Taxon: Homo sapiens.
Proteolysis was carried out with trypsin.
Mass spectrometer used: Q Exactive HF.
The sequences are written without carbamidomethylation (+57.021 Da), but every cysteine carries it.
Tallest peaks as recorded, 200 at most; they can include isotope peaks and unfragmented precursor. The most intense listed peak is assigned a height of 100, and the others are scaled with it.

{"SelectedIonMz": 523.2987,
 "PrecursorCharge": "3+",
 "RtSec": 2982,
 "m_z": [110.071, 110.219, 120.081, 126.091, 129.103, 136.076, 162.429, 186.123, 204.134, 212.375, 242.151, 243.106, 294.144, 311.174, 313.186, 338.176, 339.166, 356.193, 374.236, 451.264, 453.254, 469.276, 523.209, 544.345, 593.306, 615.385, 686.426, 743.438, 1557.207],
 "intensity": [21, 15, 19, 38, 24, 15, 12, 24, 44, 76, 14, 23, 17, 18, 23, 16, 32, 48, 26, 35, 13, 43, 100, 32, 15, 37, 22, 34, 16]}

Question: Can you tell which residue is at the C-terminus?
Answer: Lysine, written K.

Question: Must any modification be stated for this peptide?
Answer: Yes - acetylation on K12.

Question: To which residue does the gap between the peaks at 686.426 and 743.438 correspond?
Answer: The residue matching the gap of 57.012 is glycine (G), residue mass 57.021.

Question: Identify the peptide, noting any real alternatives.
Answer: QNIIPASTGAAK(ac)AVGK
Chance of being right: 99%

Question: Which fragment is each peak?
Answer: y2 (204.134), y4 (374.236), y5 (544.345), y6 (615.385), y7 (686.426), y8 (743.438), b2 (243.106), b3 (356.193), b4 (469.276), y1-H2O (129.103), y2-H2O (186.123), b3-H2O (338.176), b3-NH3 (339.166), b4-H2O (451.264), internal-AK(ac) (242.151), internal-AAK(ac) (313.186), imm(K(ac)-NH3) (126.091)

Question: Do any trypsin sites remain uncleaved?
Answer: No missed cleavages.